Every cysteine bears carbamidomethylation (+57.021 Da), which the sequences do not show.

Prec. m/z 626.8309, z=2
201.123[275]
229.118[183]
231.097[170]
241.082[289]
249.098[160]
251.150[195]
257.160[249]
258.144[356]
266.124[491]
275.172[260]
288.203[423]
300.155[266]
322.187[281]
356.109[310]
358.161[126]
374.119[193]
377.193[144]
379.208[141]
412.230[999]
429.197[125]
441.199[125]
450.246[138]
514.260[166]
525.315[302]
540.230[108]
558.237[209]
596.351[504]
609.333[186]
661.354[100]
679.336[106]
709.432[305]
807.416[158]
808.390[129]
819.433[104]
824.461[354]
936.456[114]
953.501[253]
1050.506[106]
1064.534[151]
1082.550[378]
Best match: AVEEDIALHQK [0.99]
PTMs: none
Molecular formula: C54H89N15O19
Calculated monoisotopic mass: 1251.6459 Da
Precursor mass error: +1.1 ppm
Matched intensity: 71%
Backbone bonds with an ion: 8 of 10
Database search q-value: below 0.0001
Measured neutral mass: 1251.647 Da
Peak identities: {"int. VE-CO": 201.12, "int. VE": 229.12, "int. LH": 251.15, "y2-H2O": 257.16, "y2-NH3": 258.14, "int. HQ": 266.12, "y2": 275.17, "b3": 300.16, "int. ALH": 322.19, "int. EED-H2O": 356.11, "int. VEE": 358.16, "int. EED": 374.12, "int. LHQ": 379.21, "y3": 412.23, "b4": 429.20, "int. ALHQ": 450.25, "y4": 525.32, "y5": 596.35, "y6": 709.43, "y7": 824.46, "y8": 953.50, "y9-H2O": 1064.53, "y9": 1082.55}

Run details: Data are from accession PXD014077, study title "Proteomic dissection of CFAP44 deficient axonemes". The material is from Leishmania mexicana MHOM/GT/2001/U1103. The sample was digested using trypsin. Recorded with HCD fragmentation (instrument: Q Exactive).